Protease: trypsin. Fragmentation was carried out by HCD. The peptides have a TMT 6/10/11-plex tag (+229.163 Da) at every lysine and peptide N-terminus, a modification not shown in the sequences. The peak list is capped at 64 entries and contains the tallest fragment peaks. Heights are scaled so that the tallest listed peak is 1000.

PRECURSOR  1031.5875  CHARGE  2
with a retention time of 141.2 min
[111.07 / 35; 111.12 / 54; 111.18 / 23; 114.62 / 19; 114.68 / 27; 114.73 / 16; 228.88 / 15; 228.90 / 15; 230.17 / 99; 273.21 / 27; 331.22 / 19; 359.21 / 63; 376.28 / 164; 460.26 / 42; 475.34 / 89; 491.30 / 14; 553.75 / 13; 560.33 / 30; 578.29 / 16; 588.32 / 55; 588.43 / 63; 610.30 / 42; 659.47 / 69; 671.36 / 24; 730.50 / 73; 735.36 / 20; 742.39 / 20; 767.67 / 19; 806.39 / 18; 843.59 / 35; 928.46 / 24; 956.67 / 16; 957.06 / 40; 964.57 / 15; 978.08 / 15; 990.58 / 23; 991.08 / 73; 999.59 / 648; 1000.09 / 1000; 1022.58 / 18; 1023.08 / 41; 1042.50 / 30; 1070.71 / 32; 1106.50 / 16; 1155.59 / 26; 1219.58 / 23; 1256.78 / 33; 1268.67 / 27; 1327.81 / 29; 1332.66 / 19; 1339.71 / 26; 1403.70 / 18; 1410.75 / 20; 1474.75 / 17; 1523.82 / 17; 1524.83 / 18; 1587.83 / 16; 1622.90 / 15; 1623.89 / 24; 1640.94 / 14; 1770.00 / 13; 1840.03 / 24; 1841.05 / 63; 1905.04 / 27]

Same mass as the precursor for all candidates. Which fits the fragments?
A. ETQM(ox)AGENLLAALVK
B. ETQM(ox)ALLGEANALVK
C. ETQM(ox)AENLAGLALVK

Candidate A.

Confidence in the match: confident
Peaks accounted for: 376.28: y1; 475.34: y2; 588.43: y3; 659.47: y4; 730.50: y5; 843.59: y6; 956.67: y7; 1070.71: y8; 1256.78: y10; 1327.81: y11; 359.21: b1; 460.26: b2; 588.32: b3; 735.36: b4; 806.39: b5; 1106.50: b8; 1219.58: b9; 1332.66: b10; 1403.70: b11; 1474.75: b12; 1587.83: b13; 671.36: b4-CH4SO; 742.39: b5-CH4SO; 928.46: b7-CH4SO; 1042.50: b8-CH4SO; 1155.59: b9-CH4SO; 1268.67: b10-CH4SO; 1339.71: b11-CH4SO; 1410.75: b12-CH4SO; 1523.82: b13-CH4SO; 1622.90: b14-CH4SO; 331.22: a1; 560.33: a3; 999.59: precursor-CH4SO 2+; 1022.58: precursor-H2O 2+; 1023.08: precursor-NH3 2+; 230.17: intact tag; 1000.09: precursor-CH4SO 2+ isotope; 1524.83: b13-CH4SO isotope